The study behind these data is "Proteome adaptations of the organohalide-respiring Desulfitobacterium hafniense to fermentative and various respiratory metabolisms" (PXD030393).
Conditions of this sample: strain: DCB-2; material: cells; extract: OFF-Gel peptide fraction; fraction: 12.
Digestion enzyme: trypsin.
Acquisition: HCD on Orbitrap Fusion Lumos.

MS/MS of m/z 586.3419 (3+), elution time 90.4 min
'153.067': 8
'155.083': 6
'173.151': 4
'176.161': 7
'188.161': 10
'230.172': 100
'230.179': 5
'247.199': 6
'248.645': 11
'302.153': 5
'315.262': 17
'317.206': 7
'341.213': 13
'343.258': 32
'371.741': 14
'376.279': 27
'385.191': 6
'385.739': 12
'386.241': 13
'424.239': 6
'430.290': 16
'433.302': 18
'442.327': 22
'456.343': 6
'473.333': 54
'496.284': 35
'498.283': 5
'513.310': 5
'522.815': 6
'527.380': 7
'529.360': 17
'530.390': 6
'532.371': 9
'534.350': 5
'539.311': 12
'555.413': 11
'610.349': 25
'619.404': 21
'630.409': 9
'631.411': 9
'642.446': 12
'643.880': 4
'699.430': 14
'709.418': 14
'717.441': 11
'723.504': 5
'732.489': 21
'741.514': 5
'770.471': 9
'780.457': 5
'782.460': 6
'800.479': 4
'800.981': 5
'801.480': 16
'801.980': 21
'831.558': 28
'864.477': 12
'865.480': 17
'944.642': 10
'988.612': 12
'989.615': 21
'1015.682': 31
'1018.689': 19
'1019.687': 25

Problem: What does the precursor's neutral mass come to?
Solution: Multiplying (m/z − 1.00728) by 3 gives a neutral mass of 1756.004 Da.

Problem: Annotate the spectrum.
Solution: y1 (376.279), y3 (610.349), y4 (709.418), y5 (780.457), b1 (317.206), b2 (430.290), b3 (529.360), b4 (630.409), b5 (717.441), b6 (864.477), b5-H2O (699.430), b6-CH4SO (800.479), tag ion (230.172)

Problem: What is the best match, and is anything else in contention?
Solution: [TMT6plex]-SLVTSM[Oxidation]LAVSM[Oxidation]K[TMT6plex] - 99%

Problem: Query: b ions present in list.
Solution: b1, b2, b3, b4, b5 and b6.

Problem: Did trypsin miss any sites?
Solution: No.

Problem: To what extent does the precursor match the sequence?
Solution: Calc. m/z 586.3366, error +9.0 ppm.

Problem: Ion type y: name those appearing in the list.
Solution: y1, y3, y4 and y5.